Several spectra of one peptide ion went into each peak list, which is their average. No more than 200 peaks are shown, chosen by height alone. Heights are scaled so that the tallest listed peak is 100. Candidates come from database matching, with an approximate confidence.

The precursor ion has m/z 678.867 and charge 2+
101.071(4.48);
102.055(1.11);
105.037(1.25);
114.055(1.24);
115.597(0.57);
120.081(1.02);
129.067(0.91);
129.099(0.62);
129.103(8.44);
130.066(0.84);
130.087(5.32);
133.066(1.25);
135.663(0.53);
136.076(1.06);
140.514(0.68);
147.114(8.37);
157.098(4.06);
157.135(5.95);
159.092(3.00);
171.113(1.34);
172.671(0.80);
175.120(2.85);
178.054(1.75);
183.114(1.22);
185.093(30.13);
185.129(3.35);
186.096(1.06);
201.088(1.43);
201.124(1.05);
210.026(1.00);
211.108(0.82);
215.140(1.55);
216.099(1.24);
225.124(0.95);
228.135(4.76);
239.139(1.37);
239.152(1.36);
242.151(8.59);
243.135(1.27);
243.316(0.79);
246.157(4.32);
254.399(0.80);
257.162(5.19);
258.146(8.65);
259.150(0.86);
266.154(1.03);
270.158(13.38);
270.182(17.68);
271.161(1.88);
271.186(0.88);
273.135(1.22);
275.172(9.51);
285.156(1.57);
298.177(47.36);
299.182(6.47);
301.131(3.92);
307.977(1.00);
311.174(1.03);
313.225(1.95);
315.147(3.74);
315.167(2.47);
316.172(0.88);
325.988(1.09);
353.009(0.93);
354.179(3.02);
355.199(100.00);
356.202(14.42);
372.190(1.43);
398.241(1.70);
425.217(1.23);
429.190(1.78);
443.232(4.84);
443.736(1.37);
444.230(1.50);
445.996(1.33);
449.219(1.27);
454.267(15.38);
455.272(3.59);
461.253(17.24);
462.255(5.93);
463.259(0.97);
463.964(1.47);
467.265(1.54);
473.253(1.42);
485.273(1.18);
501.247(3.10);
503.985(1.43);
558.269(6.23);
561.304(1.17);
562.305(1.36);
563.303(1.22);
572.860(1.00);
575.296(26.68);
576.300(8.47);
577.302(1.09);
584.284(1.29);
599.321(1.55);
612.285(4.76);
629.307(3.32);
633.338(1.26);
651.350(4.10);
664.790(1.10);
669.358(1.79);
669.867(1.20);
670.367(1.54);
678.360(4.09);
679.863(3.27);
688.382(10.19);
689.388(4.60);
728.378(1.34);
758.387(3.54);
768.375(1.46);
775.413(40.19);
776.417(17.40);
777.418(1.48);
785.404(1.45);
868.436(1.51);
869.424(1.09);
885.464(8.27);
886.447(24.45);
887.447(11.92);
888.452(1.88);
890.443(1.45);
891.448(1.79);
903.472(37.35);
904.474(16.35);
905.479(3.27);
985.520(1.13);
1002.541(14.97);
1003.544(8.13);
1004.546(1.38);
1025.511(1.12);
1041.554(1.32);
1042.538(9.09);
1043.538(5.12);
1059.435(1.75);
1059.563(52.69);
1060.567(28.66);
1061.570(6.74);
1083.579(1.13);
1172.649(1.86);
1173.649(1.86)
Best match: (ac)-AALGVQSINWQK, 0.99
Molecular formula: C61H97N17O18; Calculated mass: 1355.7197 Da; Intensity explained: 87%; Bond coverage: 11 of 11
Fragment matches:
b4 355.20
y9 1059.56
b3 298.18
y6 775.41
y7 903.47
b2 185.09
y9 13C 1060.57
y4 575.30
y7-NH3 886.45
a3 270.18
y6 13C 776.42
y3 461.25
y7 13C 904.47
b5 454.27
y8 1002.54
b4 13C 356.20
y7-NH3 13C 887.45
y5 688.38
y2 275.17
y9-NH3 1042.54
y2-NH3 258.15
ALG internal 242.15
y4 13C 576.30
y1-H2O 129.10
y1 147.11
y7-H2O 885.46
y8 13C 1003.54
y9 13C2 1061.57
b3 13C 299.18
y4-NH3 558.27
AL-CO internal 157.14
y3 13C 462.26
y1-NH3 130.09
y2-H2O 257.16
y9-NH3 13C 1043.54
y7-H2O++ 443.23
VQ internal 228.14
y5 13C 689.39
Imm-Q 101.07
b7-H2O 651.35
a2 157.10
NW internal 301.13
WQ internal 315.15
b5 13C 455.27
y6-NH3 758.39
AL internal 185.13
y7 13C2 905.48
SINW internal 501.25
Imm-W 159.09
VQS internal 315.17
y7-NH3 13C2 888.45
y10 1172.65
y10 13C 1173.65
b7 669.36
NWQ internal 429.19
LGVQ internal 398.24
GVQ internal 285.16
b7 13C 670.37
y3-NH3 444.23
y6 13C2 777.42
GVQS internal 372.19
y8 13C2 1004.55
y7-H2O++ 13C 443.74
LG internal 171.11
y9-H2O 1041.55
QS internal 216.10
b1 114.06
NW-CO internal 273.14
SI-H2O internal 183.11
y8-NH3 985.52
y4 13C2 577.30
b2 13C 186.10
SI internal 201.12
y3 13C2 463.26
a3 13C 271.19
VQS internal 13C 316.17
y2-NH3 13C 259.15

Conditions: Organism: Homo sapiens. Dissociation method: HCD.